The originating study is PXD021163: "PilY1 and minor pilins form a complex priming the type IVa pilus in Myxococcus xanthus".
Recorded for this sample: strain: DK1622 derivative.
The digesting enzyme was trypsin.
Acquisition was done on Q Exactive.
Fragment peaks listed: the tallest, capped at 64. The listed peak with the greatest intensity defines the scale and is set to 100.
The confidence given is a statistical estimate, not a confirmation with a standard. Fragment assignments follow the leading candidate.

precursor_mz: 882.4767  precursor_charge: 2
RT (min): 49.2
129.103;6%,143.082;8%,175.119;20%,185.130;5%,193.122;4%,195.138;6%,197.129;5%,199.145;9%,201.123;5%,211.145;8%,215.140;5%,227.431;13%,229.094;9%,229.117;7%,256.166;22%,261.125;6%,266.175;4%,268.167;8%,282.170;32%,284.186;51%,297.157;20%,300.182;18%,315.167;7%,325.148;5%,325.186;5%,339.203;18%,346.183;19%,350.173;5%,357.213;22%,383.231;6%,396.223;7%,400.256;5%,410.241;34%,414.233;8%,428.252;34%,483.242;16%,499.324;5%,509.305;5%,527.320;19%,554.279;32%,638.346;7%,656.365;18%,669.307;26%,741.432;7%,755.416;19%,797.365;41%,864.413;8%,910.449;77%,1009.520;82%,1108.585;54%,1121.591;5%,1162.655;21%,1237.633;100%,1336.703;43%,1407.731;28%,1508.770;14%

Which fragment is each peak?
[(143.082, "b2+"), (175.119, "y1+"), (185.130, "internal AL"), (197.129, "internal LT-H2O"), (199.145, "internal VV"), (201.123, "internal VE-CO"), (215.140, "internal LT"), (229.117, "internal VE"), (256.166, "b3+"), (339.203, "b4-H2O+"), (346.183, "y3+"), (357.213, "b4+"), (400.256, "a5+"), (410.241, "b5-H2O+"), (428.252, "b5+"), (483.242, "y4+"), (499.324, "a6+"), (509.305, "b6-H2O+"), (527.320, "b6+"), (554.279, "y5+"), (638.346, "b7-H2O+"), (656.365, "b7+"), (669.307, "y6+"), (797.365, "y7+"), (910.449, "y8+"), (1009.520, "y9+"), (1108.585, "y10+"), (1237.633, "y11+"), (1336.703, "y12+"), (1407.731, "y13+"), (1508.770, "y14+")]

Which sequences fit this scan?
AALTAVEVVLQDAHGNR 99%

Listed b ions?
b2, b3, b4, b5, b6 and b7.

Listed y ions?
y1, y3, y4, y5, y6, y7, y8, y9, y10, y11, y12, y13 and y14.

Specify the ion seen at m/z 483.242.
m/z 483.242 represents y4+, namely the last 4 residues (HGNR), charge 1+.

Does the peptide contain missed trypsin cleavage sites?
Count: 0.